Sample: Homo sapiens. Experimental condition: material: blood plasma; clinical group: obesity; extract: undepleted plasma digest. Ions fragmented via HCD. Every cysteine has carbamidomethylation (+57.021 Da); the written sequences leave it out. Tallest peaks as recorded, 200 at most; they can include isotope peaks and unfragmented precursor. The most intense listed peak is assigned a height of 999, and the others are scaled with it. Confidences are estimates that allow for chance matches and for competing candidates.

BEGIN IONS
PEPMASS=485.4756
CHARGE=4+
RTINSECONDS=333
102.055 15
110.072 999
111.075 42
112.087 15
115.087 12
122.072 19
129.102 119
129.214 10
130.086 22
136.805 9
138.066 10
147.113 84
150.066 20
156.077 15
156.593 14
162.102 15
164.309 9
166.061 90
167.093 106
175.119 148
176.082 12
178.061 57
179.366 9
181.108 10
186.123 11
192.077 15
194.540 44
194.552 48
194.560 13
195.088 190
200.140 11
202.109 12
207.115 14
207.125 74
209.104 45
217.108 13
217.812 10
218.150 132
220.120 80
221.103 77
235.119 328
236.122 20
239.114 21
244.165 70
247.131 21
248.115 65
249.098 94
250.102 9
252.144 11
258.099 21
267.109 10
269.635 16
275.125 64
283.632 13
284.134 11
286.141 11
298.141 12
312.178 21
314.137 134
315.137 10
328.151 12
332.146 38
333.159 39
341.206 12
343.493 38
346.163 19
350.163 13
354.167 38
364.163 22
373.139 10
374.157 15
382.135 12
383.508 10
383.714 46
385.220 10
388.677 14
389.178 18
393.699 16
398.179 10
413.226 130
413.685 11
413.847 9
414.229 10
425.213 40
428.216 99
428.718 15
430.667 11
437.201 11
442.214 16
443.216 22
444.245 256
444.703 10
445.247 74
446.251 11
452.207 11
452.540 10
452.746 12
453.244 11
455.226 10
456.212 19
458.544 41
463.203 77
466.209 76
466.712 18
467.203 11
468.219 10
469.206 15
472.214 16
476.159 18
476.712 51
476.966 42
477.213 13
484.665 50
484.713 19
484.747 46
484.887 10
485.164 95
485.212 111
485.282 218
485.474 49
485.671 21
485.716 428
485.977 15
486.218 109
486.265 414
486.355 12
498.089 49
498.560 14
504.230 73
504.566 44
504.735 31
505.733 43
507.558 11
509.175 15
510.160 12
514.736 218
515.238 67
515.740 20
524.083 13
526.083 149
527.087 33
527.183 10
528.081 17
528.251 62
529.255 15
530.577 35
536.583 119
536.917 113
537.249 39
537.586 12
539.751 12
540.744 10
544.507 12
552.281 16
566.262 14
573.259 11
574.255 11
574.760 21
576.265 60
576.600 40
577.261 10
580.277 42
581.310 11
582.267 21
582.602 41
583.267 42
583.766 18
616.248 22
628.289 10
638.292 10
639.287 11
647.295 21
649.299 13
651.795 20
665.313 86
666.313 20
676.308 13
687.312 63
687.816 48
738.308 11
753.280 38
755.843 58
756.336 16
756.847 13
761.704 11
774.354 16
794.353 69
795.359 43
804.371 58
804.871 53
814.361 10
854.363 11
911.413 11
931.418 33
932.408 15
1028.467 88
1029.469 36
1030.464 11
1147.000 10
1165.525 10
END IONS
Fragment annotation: imm H at 110.072; internal-HP at 235.119; y8^2 at 514.736; b2 at 195.088; y1 at 175.119; b3-H2O at 314.137; y3 at 413.226; y13^3 at 536.583; y13^3 iso1 at 536.917; a2 at 167.093; internal-HE-H2O at 249.098; y8 at 1028.467; y5 at 665.313; internal-TH-H2O at 221.103; y7^2 at 466.209; internal-HP-CO at 207.125; y12^3 at 504.230; y6 at 794.353; y8^2 iso1 at 515.238; internal-HH at 275.125; y11^2 at 687.312; y4 at 528.251; y12^2 at 755.843; y13^2 at 804.371; y13^2 iso1 at 804.871; precursor^4 at 485.474; y11^2 iso1 at 687.816; internal-HA at 209.104; y12^3 iso1 at 504.566; y8-H2O^2 at 505.733; y6 iso1 at 795.359; imm H iso1 at 111.075; internal-PHAHH at 580.277; y9^2 at 583.267; y14^3 iso1 at 582.602; y11^3 at 458.544; y13^3 iso2 at 537.249; y5^2 at 333.159; y8^3 at 343.493; b3 at 332.146; y8 iso1 at 1029.469; y7 at 931.418; internal-PHE at 364.163; internal-HPHA at 443.216; internal-PHEHD at 616.248; y5-H2O at 647.295; y14^3 at 582.267; y2 at 312.178; y9-NH3^2 at 574.760; internal-HH-CO at 247.131; internal-TH at 239.114; y5 iso1 at 666.313; y10^2 at 651.795; internal-HP iso1 at 236.122; y8^2 iso2 at 515.740; internal-HAH at 346.163; b8^2 at 456.212; y7^2 iso1 at 466.712; y9^3 at 389.178; y9^2 iso1 at 583.766; b7 at 774.354; imm E at 102.055; y4 iso1 at 529.255; imm R-NH3 at 112.087; b5 at 566.262; y3^2 at 207.115; y2^2 at 156.593; y6-H2O^2 at 388.677; b5^2 at 283.632; y13^3 iso3 at 537.586; internal-EHD at 382.135; y9-H2O^2 at 574.255; b10^2 at 573.259; b8 at 911.413; y8 iso2 at 1030.464; y9 at 1165.525; internal-HE at 267.109; internal-HA-CO at 181.108; y3 iso1 at 414.229; b3-H2O iso1 at 315.137; b14^2 at 814.361; internal-HE-H2O iso1 at 250.102
Possible identities: {"GHHPHAHHPHEHDTHR": "firm"}
Modified residues: none
Elemental formula: C82H111N35O22
Theoretical neutral mass: 1937.8643 Da
Error: +4.6 ppm
Explained intensity: 52%
Bond coverage: 14 of 15
From protein: Histidine-rich glycoprotein (HRG, P04196)
Residues: 363-378
Observed mass: 1937.873 Da
Residues the ladder does not order: G1-H2